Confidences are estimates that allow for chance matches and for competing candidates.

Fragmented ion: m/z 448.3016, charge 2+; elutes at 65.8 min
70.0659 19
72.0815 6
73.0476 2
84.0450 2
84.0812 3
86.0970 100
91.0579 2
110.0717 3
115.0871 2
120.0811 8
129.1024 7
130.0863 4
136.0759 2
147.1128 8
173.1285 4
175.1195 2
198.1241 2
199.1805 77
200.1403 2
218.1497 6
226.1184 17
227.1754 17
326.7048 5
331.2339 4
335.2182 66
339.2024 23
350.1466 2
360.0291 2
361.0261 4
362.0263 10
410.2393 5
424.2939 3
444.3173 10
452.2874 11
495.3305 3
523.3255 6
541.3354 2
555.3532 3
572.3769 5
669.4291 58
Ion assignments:
147.1128	y1
218.1497	y2
331.2339	y3
444.3173	y4
572.3769	y5
669.4291	y6
335.2182	y6^2+
227.1754	b2
452.2874	b4
129.1024	y1-H2O
130.0863	y1-NH3
200.1403	y2-H2O
555.3532	y5-NH3
326.7048	y6-NH3^2+
199.1805	a2
424.2939	a4
198.1241	PQ-CO internal
226.1184	PQ internal
339.2024	LPQ internal
523.3255	PQLIA internal
70.0659	immonium P
84.0450	immonium Q-NH3
84.0812	immonium K-NH3
86.0970	immonium L/I
Candidate: LLPQLIAK
Reliability: very high
PTMs: none | Elemental formula: C43H78N10O10 | Calculated monoisotopic mass: 894.5902 Da | Explained intensity: 89% | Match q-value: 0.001 | Observed mass: 894.589 Da

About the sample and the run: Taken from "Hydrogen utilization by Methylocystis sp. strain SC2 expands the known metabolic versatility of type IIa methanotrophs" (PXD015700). The sample was obtained from Methylocystis hydrogenophila. Sample details: strain: SC2; material: cells. Protein cleavage by trypsin. Instrument of acquisition: Q Exactive.